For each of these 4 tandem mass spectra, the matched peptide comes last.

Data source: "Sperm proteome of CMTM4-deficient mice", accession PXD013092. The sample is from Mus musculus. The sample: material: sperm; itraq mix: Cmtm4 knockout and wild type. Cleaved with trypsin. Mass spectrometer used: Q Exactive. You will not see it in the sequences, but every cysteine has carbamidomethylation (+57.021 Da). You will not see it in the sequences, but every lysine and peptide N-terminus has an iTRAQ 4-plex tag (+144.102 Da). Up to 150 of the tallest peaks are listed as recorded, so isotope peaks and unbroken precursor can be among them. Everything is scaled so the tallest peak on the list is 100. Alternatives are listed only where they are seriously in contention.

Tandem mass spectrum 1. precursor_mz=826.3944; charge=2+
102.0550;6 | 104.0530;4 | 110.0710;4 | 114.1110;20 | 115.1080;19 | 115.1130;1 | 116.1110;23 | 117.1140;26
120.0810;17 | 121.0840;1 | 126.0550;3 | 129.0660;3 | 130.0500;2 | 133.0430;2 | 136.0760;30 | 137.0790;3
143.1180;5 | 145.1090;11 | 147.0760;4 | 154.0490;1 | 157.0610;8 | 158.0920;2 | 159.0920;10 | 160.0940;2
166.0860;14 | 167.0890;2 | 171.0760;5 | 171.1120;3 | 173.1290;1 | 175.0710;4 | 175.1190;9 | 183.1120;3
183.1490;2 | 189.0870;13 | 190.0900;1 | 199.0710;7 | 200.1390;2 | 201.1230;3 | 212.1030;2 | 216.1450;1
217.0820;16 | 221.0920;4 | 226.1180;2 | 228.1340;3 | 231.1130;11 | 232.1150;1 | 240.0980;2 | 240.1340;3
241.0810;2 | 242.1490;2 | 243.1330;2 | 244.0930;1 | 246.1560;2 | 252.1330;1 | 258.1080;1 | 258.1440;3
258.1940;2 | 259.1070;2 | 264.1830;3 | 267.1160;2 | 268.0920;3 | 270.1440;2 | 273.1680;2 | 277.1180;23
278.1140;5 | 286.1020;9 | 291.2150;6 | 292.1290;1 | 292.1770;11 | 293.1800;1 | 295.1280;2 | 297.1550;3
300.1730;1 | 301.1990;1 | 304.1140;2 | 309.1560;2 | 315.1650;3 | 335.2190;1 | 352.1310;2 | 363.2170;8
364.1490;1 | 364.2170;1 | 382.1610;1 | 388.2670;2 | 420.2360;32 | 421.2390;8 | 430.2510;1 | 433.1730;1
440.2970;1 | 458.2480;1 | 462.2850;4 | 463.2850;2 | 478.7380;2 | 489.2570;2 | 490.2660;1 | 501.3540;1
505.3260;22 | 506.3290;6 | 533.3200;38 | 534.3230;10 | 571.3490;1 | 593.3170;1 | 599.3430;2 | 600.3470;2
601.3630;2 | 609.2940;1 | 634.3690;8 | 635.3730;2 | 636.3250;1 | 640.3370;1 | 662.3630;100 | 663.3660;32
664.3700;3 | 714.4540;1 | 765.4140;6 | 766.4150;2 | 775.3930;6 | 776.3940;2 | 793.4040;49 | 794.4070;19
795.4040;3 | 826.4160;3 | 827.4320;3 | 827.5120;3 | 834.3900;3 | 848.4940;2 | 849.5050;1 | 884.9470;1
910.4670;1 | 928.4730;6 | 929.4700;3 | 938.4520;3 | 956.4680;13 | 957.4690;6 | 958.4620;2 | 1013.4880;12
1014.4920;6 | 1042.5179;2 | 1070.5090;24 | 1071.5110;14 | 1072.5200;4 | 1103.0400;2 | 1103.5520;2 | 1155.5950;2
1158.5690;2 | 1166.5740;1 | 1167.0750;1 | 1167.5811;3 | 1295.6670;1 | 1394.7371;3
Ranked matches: {"FAGLEMYGGLSSEF": 0.99}
Modified residues: only the fixed ones; Monoisotopic mass: 1650.7721 Da; Cleavages seen: 12 of 13; Protein match: Acrosin-binding protein (Acrbp, Q3V140); Protein positions: 425-438
Matched peaks:
166.09 → y1
295.13 → y2
382.16 → y3
292.18 → b1
363.22 → b2
420.24 → b3
533.32 → b4
662.36 → b5
793.40 → b6
956.47 → b7
1013.49 → b8
1070.51 → b9
277.12 → y2-H2O
364.15 → y3-H2O
775.39 → b6-H2O
938.45 → b7-H2O
264.18 → a1
335.22 → a2
505.33 → a4
634.37 → a5
928.47 → a7
1042.52 → a9
129.07 → AG internal
143.12 → GL-CO internal
147.08 → SS-CO internal
157.06 → SS-H2O internal
171.11 → GL internal
173.13 → LS-CO internal
175.07 → SS internal
183.11 → LS-H2O internal
189.09 → SE-CO internal
199.07 → SE-H2O internal
201.12 → LS internal
217.08 → SE internal
221.09 → YG internal
228.13 → GGL internal
240.13 → GLS-H2O internal
242.15 → AGL internal
243.13 → LE internal
258.14 → GLS internal
278.11 → YGG internal
286.10 → SSE-H2O internal
304.11 → SSE internal
315.17 → GGLS internal
352.13 → MYG internal
102.06 → imm E
104.05 → imm M
120.08 → imm F
136.08 → imm Y
145.11 → tag ion
114.11 → reporter
115.11 → reporter
115.11 → reporter
116.11 → reporter
117.11 → reporter
121.08 → imm F iso1
137.08 → imm Y iso1
167.09 → y1 iso1
190.09 → SE-CO internal iso1
293.18 → b1 iso1
364.22 → b2 iso1
421.24 → b3 iso1
506.33 → a4 iso1
534.32 → b4 iso1
635.37 → a5 iso1
663.37 → b5 iso1
664.37 → b5 iso2
776.39 → b6-H2O iso1
794.41 → b6 iso1
795.40 → b6 iso2
929.47 → a7 iso1
957.47 → b7 iso1
1014.49 → b8 iso1
1071.51 → b9 iso1
1072.52 → b9 iso2

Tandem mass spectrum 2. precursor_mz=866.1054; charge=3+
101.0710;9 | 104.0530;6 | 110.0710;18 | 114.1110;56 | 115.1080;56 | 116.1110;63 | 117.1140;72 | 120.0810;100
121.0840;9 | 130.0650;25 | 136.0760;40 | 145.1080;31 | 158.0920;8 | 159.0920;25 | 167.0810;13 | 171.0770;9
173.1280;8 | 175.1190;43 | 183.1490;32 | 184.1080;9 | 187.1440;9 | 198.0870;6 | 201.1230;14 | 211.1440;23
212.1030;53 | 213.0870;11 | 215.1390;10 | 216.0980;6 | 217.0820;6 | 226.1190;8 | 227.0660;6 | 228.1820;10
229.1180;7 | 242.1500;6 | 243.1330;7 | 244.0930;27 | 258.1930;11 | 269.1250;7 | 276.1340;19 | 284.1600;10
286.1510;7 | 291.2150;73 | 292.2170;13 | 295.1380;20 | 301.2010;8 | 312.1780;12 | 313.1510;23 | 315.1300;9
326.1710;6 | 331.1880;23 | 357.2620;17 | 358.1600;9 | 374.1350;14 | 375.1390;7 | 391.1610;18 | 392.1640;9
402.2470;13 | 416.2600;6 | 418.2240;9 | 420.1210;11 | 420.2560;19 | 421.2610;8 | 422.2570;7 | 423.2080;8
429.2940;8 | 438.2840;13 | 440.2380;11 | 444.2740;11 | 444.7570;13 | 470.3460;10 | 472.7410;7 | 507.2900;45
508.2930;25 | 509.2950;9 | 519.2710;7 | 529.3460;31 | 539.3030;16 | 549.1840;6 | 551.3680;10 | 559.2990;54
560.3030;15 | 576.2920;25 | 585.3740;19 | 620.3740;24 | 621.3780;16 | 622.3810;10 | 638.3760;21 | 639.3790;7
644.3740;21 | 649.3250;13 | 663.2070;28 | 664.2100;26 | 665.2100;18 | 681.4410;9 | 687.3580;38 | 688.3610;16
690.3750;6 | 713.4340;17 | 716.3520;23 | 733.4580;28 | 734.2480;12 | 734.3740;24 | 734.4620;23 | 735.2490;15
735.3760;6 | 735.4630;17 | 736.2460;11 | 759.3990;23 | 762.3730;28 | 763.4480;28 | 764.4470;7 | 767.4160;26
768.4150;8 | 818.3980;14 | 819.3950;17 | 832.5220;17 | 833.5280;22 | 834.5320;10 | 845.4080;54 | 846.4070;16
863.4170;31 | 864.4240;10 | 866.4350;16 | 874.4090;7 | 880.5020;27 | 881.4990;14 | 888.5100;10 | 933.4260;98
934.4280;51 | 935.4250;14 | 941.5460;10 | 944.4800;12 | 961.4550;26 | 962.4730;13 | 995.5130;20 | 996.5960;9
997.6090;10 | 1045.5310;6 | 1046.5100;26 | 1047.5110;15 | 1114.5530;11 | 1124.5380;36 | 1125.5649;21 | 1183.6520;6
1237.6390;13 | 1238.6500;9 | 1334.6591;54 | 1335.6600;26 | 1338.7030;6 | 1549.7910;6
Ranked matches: {"WLDQMDIPNTLEDLEVVQHR as its M+1 isotope": 0.98}
Modified residues: only the fixed ones; Monoisotopic mass: 2594.2921 Da; Cleavages seen: 15 of 19; Protein match: Spectrin beta chain, erythrocytic (Sptb, P15508); Protein positions: 862-881
Matched peaks:
175.12 → y1
312.18 → y2
440.24 → y3
539.30 → y4
638.38 → y5
767.42 → y6
880.50 → y7
1338.70 → y11
1549.79 → y13
331.19 → b1
444.27 → b2
559.30 → b3
687.36 → b4
818.40 → b5
933.43 → b6
1046.51 → b7
158.09 → y1-NH3
423.21 → y3-NH3
1124.54 → y19-NH3++
1125.56 → b8-H2O
295.14 → PNT-H2O internal
313.15 → PNT internal
326.17 → DIP internal
358.16 → LED internal
101.07 → imm Q
104.05 → imm M
110.07 → imm H
159.09 → imm W
145.11 → tag ion
114.11 → reporter
115.11 → reporter
116.11 → reporter
117.11 → reporter
560.30 → b3 iso1
639.38 → y5 iso1
688.36 → b4 iso1
768.42 → y6 iso1
819.40 → b5 iso1
881.50 → y7 iso1
934.43 → b6 iso1
935.43 → b6 iso2
1047.51 → b7 iso1

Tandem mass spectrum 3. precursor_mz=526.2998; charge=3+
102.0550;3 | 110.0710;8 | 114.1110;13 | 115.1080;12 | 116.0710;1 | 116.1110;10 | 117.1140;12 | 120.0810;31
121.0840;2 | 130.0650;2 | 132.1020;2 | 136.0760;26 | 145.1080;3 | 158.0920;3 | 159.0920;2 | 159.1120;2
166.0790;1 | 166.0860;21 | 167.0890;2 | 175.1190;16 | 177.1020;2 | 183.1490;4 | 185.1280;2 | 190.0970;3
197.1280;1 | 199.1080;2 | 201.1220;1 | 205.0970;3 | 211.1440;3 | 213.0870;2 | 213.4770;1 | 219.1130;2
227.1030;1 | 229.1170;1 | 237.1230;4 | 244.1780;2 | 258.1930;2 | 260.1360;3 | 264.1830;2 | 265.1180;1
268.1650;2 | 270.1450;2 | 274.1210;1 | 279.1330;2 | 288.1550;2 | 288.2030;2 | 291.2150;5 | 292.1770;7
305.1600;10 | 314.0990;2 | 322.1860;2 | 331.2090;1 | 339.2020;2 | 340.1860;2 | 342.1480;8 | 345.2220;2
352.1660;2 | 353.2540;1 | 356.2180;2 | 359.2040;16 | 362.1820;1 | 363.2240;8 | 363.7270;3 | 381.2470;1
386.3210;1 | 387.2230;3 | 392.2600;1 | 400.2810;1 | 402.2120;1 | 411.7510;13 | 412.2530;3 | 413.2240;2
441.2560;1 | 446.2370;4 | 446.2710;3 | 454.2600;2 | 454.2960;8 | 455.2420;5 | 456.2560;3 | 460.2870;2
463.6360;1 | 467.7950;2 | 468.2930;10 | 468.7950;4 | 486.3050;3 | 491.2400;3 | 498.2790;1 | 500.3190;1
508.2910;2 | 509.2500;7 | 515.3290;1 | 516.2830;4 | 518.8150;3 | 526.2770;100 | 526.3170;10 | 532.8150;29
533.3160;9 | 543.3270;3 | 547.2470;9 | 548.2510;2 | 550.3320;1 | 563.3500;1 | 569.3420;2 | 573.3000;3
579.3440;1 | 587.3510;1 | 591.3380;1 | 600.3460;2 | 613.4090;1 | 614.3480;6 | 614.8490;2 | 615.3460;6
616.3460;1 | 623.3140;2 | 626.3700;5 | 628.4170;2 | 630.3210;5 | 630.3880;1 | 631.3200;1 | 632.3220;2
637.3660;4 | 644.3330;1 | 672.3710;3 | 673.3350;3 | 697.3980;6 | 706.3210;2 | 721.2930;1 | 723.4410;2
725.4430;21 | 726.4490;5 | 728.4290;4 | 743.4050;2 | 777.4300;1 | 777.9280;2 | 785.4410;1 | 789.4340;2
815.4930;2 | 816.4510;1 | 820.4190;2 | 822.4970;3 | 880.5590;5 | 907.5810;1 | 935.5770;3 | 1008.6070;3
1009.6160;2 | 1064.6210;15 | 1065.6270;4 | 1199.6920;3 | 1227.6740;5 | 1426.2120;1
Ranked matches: {"VRPLDPIEYLAF": 0.99}
Modified residues: only the fixed ones; Monoisotopic mass: 1575.8783 Da; Cleavages seen: 9 of 11; Protein match: DPY30 domain-containing protein 1 (Dydc1, Q9D9T0); Protein positions: 24-35
Matched peaks:
166.09 → y1
237.12 → y2
244.18 → b1
400.28 → b2
725.44 → b5
363.22 → b5++
822.50 → b6
411.75 → b6++
935.58 → b7
468.29 → b7++
1064.62 → b8
532.82 → b8++
1227.67 → b9
614.35 → b9++
219.11 → y2-H2O
697.40 → b11-H2O++
907.58 → a7
1199.69 → a9
183.15 → PL-CO internal
185.13 → LA internal
201.12 → LD-CO internal
211.14 → PL internal
213.09 → DP internal
229.12 → LD internal
340.19 → PIE internal
102.06 → imm E
120.08 → imm F
136.08 → imm Y
145.11 → tag ion
114.11 → reporter
115.11 → reporter
116.11 → reporter
117.11 → reporter
121.08 → imm F iso1
167.09 → y1 iso1
363.73 → b5++ iso1
412.25 → b6++ iso1
468.80 → b7++ iso1
533.32 → b8++ iso1
614.85 → b9++ iso1
726.45 → b5 iso1
1065.63 → b8 iso1

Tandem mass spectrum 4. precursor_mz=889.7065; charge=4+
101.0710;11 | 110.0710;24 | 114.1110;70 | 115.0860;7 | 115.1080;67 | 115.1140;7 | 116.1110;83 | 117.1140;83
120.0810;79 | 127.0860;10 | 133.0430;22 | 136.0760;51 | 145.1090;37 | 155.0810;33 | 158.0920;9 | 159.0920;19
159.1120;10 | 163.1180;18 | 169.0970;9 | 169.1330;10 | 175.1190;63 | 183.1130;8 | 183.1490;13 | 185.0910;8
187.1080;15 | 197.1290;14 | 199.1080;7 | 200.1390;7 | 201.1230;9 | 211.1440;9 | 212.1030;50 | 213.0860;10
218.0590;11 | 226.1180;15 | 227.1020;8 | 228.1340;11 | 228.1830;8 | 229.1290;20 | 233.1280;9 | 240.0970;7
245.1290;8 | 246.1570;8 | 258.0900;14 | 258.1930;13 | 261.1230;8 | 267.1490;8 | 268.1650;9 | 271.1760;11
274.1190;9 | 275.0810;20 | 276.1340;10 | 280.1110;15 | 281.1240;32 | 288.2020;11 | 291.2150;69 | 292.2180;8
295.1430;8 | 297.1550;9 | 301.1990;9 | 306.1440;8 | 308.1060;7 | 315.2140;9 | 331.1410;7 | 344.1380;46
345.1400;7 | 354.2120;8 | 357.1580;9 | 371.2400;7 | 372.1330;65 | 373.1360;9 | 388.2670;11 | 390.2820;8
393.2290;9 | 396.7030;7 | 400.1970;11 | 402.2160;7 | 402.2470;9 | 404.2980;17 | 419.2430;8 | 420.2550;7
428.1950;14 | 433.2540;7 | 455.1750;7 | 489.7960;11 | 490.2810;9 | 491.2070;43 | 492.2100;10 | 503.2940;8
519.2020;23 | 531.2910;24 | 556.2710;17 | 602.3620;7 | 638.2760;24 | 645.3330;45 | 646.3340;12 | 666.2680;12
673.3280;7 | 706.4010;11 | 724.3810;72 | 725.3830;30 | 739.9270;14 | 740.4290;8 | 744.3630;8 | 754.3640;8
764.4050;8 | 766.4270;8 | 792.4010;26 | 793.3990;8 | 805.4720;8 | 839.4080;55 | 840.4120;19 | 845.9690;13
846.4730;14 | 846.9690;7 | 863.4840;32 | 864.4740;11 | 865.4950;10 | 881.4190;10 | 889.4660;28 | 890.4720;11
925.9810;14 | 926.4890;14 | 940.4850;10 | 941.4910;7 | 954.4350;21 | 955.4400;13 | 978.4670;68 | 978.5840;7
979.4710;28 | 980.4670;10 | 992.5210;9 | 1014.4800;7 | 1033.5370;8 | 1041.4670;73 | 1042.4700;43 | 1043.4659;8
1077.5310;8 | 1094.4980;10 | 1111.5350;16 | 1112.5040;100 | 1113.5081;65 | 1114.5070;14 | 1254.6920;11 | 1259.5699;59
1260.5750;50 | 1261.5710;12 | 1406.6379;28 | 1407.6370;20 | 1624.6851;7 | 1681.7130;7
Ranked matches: {"GLTDNFADVQVSVVDCPDLTKEPFTFPVR as its M+1 isotope": 0.85}
Modified residues: only the fixed ones; Monoisotopic mass: 3553.8007 Da; Cleavages seen: 14 of 28; Protein match: Ester hydrolase C11orf54 homolog (Q91V76); Protein positions: 23-51
Matched peaks:
175.12 → y1
371.24 → y3
766.43 → y6
863.48 → y7
992.52 → y8
739.93 → y11++
845.97 → y13++
925.98 → y14++
315.21 → b2
531.29 → b4
645.33 → b5
792.40 → b6
978.47 → b8
1077.53 → b9
158.09 → y1-NH3
354.21 → y3-NH3
388.27 → a3
503.29 → a4
764.41 → a6
602.36 → DLTK internal
101.07 → imm Q
120.08 → imm F
133.04 → imm C(cam)
145.11 → tag ion
114.11 → reporter
115.11 → reporter
115.11 → reporter
116.11 → reporter
117.11 → reporter
646.33 → b5 iso1
740.43 → y11++ iso1
793.40 → b6 iso1
846.47 → y13++ iso1
846.97 → y13++ iso2
926.49 → y14++ iso1
979.47 → b8 iso1
980.47 → b8 iso2